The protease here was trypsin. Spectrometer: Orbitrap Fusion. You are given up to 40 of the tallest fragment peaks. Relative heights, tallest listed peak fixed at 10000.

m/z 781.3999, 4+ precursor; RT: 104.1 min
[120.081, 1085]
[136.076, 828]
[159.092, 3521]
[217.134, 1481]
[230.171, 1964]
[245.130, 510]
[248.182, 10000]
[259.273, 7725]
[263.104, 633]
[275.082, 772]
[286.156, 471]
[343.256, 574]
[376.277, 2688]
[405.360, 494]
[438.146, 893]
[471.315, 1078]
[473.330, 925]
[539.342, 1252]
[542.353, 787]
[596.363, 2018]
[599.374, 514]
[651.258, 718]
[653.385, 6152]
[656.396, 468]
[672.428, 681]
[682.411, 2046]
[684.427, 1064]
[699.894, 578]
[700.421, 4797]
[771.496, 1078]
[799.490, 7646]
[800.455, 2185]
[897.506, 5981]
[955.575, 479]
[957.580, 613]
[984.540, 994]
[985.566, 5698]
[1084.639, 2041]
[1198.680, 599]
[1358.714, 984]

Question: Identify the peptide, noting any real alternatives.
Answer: (+229.16)-LQAGTVWVNC(+57.02)YNVFDAASPFGGYK(+229.16)
Estimated confidence: 99%

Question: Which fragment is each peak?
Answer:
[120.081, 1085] Imm-F
[136.076, 828] Imm-Y
[159.092, 3521] Imm-W
[217.134, 1481] internal-PF-CO
[230.171, 1964] whole tag
[245.130, 510] internal-PF
[248.182, 10000] unassigned
[259.273, 7725] unassigned
[263.104, 633] internal-FD
[275.082, 772] internal-NC(+57.02)
[286.156, 471] internal-VW
[343.256, 574] b1
[376.277, 2688] y1
[405.360, 494] unassigned
[438.146, 893] internal-NC(+57.02)Y
[471.315, 1078] b2
[473.330, 925] unassigned
[539.342, 1252] y2
[542.353, 787] b3
[596.363, 2018] y3
[599.374, 514] b4
[651.258, 718] unassigned
[653.385, 6152] y4
[656.396, 468] unassigned
[672.428, 681] a5
[682.411, 2046] b5-H2O
[684.427, 1064] unassigned
[699.894, 578] unassigned
[700.421, 4797] b5
[771.496, 1078] a6
[799.490, 7646] b6
[800.455, 2185] y5
[897.506, 5981] y6
[955.575, 479] unassigned
[957.580, 613] a7
[984.540, 994] y7
[985.566, 5698] b7
[1084.639, 2041] b8
[1198.680, 599] b9
[1358.714, 984] b10

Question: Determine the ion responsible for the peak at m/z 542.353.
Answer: The identity of the m/z 542.353 peak is b3: the first 3 residues (LQA), charge 1+.